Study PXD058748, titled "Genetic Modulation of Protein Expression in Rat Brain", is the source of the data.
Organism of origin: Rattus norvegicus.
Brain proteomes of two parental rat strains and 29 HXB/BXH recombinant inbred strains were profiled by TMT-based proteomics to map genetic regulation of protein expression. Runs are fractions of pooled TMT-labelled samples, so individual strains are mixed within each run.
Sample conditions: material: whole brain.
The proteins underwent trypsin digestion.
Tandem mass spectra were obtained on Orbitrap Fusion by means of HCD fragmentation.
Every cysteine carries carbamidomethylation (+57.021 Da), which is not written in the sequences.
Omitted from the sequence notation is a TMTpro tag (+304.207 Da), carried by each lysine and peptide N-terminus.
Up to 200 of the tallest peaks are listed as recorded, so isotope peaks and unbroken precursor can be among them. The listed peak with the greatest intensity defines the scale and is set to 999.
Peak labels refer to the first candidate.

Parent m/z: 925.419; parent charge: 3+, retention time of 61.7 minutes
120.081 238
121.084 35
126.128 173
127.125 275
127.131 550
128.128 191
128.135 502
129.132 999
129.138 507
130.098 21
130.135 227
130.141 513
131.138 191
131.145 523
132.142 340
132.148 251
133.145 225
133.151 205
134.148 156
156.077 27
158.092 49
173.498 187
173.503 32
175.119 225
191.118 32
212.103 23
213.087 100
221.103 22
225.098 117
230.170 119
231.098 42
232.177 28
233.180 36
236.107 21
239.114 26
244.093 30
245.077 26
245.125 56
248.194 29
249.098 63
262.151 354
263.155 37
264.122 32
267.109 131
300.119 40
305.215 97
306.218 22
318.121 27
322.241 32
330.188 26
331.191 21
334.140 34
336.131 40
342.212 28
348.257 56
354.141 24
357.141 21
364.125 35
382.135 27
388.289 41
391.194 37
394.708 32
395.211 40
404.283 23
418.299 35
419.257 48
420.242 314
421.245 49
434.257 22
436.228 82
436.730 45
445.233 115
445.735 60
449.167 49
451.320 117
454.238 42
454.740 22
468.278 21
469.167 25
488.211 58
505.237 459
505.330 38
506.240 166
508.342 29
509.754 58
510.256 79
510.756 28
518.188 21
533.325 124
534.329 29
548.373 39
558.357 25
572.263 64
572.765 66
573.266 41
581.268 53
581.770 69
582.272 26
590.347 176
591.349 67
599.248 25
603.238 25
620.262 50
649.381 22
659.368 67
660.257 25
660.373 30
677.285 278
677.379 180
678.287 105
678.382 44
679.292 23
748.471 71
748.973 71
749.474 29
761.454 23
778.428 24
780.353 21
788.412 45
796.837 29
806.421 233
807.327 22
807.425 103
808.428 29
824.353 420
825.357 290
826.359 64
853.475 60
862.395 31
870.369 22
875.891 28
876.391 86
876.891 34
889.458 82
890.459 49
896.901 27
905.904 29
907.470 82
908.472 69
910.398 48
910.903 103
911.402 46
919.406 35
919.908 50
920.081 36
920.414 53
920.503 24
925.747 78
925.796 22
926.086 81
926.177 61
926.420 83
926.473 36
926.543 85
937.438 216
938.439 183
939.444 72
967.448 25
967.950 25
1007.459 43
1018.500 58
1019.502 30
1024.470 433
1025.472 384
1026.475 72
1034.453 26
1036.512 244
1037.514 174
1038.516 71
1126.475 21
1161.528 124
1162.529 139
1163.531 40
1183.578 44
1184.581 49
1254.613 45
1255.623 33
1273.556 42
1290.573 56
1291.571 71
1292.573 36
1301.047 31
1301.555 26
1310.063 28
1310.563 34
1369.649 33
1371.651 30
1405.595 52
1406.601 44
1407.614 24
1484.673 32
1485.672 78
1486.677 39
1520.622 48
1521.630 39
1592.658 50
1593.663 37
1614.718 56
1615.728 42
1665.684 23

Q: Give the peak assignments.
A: 175.119 is y1 +R | 262.151 is y2 +S | 391.194 is y3 +E | 505.237 is y4 +N | 620.262 is y5 +D | 677.285 is y6 +G | 824.353 is y7 +F | 937.438 is y8 +I | 1024.470 is y9 +S | 1161.528 is y10 +H | 581.268 is y10²⁺ | 1290.573 is y11 +E | 1405.595 is y12 +D | 1520.622 is y13 +D | 420.242 is b1 +D | 533.325 is b2 +L | 590.347 is b3 +G | 677.379 is b4 +S | 806.421 is b5 +E | 907.470 is b6 +T | 1036.512 is b7 +E | 1183.578 is b8 +F | 1254.613 is b9 +A | 1369.649 is b10 +D | 1484.673 is b11 +D | 875.891 is b13²⁺ +EH | 919.406 is b14²⁺ +S | 158.092 is y1-NH3 | 245.125 is y2-NH3 | 488.211 is y4-NH3 | 603.238 is y5-NH3 | 660.257 is y6-NH3 | 807.327 is y7-NH3 | 572.263 is y10-H2O²⁺ | 1273.556 is y11-NH3 | 659.368 is b4-H2O | 788.412 is b5-H2O | 889.458 is b6-H2O | 1018.500 is b7-H2O | 910.398 is b14-H2O²⁺ | 1291.571 is b21-H2O²⁺ | 505.330 is a2 | 649.381 is a4 | 778.428 is a5 | 213.087 is internal ET-H2O | 225.098 is internal HS | 231.098 is internal ET | 239.114 is internal EH-CO | 244.093 is internal NE | 245.077 is internal DE | 249.098 is internal EH-H2O | 267.109 is internal EH | 334.140 is internal FAD | 336.131 is internal EHS-H2O | 354.141 is internal EHS | 364.125 is internal DEH-H2O | 382.135 is internal DEH | 449.167 is internal FADD | 469.167 is internal DEHS | 120.081 is Imm-F | 305.215 is tag ion | 126.128 is tag reporter | 127.125 is tag reporter | 127.131 is tag reporter | 128.128 is tag reporter | 128.135 is tag reporter | 129.132 is tag reporter | 129.138 is tag reporter | 130.135 is tag reporter | 130.141 is tag reporter | 131.138 is tag reporter | 131.145 is tag reporter | 132.142 is tag reporter | 132.148 is tag reporter | 133.145 is tag reporter | 133.151 is tag reporter | 134.148 is tag reporter | 121.084 is Imm-F iso1 | 263.155 is y2 iso1 | 306.218 is tag ion iso1 | 421.245 is b1 iso1 | 506.240 is y4 iso1 | 534.329 is b2 iso1 | 572.765 is y10-H2O²⁺ iso1 | 573.266 is y10-H2O²⁺ iso2 | 581.770 is y10²⁺ iso1 | 582.272 is y10²⁺ iso2 | 591.349 is b3 iso1 | 660.373 is b4-H2O iso1 | 678.287 is y6 iso1 | 678.382 is b4 iso1 | 679.292 is y6 iso2 | 807.425 is b5 iso1 | 808.428 is b5 iso2 | 825.357 is y7 iso1 | 826.359 is y7 iso2 | 890.459 is b6-H2O iso1 | 908.472 is b6 iso1 | 910.903 is b14-H2O²⁺ iso1 | 911.402 is b14-H2O²⁺ iso2 | 919.908 is b14²⁺ iso1 | 920.414 is b14²⁺ iso2 | 938.439 is y8 iso1 | 939.444 is y8 iso2 | 1019.502 is b7-H2O iso1 | 1025.472 is y9 iso1 | 1026.475 is y9 iso2 | 1037.514 is b7 iso1 | 1038.516 is b7 iso2 | 1162.529 is y10 iso1 | 1163.531 is y10 iso2 | 1184.581 is b8 iso1 | 1255.623 is b9 iso1 | 1406.601 is y12 iso1 | 1407.614 is y12 iso2 | 1521.630 is y13 iso1

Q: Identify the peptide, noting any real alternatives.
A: DLGSETEFADDEHSIFGDNESR
P(correct): 99%
Could also be: none

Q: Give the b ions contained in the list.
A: b1, b2, b3, b4, b5, b6, b7, b8, b9, b10, b11, b13 and b14.